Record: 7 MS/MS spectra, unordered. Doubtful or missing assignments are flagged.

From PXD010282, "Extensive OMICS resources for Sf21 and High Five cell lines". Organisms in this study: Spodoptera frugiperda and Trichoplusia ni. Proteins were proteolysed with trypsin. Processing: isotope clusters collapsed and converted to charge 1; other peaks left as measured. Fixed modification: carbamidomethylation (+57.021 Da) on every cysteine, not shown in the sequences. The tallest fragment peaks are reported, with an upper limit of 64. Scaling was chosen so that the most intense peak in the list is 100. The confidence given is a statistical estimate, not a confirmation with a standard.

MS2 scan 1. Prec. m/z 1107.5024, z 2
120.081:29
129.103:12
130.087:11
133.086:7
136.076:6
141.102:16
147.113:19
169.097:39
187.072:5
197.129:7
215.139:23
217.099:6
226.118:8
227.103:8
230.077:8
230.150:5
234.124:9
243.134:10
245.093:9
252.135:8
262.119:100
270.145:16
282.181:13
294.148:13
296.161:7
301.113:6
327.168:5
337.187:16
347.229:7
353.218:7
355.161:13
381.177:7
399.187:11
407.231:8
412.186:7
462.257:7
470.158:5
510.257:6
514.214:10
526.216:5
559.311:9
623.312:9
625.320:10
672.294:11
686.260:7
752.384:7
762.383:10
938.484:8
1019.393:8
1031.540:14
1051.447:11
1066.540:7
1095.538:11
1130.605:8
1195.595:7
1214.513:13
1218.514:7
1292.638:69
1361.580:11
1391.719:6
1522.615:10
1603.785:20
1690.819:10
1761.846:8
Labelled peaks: no ion series assigned
Putative peptide: no confident match

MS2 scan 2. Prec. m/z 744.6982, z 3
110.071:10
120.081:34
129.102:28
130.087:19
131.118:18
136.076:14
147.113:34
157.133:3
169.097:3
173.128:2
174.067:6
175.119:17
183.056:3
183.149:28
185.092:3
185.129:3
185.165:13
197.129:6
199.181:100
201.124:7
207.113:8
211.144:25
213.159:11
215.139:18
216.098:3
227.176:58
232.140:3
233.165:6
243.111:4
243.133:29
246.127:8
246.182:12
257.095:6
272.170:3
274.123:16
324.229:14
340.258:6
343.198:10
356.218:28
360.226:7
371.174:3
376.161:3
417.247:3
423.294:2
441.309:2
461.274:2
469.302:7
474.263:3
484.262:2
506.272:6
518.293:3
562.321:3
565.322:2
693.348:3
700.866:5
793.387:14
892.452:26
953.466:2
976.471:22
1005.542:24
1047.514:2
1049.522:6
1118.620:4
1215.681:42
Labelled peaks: no ion series assigned
Putative peptide: not identified

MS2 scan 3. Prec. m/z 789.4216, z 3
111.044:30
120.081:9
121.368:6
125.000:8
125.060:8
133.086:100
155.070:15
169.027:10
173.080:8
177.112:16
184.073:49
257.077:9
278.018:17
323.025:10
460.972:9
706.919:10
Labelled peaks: y13++ = 706.919
Putative peptide: TM[+15.9949]AVDEKYKDDVELIGGLILK (confidence 35%) / another sequence or form (confidence 65%)

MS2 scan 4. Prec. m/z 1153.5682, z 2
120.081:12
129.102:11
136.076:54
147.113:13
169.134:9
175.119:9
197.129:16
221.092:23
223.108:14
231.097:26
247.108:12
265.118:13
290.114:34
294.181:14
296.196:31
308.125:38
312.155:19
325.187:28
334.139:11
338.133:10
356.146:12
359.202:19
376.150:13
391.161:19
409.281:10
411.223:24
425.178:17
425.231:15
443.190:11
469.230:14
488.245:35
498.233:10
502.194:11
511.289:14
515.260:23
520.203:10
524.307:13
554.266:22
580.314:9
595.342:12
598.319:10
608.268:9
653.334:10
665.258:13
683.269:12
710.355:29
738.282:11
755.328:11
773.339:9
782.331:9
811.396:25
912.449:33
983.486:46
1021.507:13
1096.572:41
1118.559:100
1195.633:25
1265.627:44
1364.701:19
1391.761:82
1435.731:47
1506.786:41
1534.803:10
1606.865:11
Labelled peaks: no ion series assigned
Putative peptide: no confident match

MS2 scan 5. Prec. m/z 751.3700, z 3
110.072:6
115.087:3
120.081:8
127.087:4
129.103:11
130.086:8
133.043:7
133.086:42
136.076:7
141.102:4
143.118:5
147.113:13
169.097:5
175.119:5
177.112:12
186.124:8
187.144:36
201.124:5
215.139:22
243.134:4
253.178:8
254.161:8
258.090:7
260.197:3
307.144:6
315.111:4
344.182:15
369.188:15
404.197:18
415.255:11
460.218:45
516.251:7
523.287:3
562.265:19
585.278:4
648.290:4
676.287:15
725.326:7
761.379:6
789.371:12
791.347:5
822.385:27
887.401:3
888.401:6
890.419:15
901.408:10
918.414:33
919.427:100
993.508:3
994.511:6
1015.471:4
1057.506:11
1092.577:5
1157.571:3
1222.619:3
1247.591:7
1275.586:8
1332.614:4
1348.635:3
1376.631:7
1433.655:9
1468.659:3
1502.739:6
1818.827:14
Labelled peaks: no ion series assigned
Putative peptide: no confident match

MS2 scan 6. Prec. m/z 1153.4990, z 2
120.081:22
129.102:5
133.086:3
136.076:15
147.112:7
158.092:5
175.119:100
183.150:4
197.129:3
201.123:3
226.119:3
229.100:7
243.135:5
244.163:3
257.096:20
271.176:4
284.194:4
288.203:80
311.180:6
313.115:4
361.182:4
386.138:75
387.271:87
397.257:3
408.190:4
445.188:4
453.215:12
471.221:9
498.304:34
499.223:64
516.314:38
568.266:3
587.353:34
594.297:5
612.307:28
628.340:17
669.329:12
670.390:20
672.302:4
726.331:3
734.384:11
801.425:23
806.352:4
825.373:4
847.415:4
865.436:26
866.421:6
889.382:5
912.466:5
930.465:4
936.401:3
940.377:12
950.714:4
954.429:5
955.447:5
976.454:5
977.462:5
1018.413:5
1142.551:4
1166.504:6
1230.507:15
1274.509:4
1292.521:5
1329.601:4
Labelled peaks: no ion series assigned
Putative peptide: not identified

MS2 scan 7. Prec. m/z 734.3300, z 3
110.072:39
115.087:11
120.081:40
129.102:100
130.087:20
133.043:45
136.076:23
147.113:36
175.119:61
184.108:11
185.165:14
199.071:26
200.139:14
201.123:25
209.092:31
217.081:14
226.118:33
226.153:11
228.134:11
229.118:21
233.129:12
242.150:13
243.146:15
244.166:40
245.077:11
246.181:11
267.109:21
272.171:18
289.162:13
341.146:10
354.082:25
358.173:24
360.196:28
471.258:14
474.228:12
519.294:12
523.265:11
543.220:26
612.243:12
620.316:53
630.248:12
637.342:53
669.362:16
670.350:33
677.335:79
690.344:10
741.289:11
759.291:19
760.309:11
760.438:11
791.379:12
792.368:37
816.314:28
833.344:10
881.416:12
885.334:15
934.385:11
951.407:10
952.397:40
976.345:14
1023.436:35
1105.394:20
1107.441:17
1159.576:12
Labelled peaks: no ion series assigned
Putative peptide: no reliable match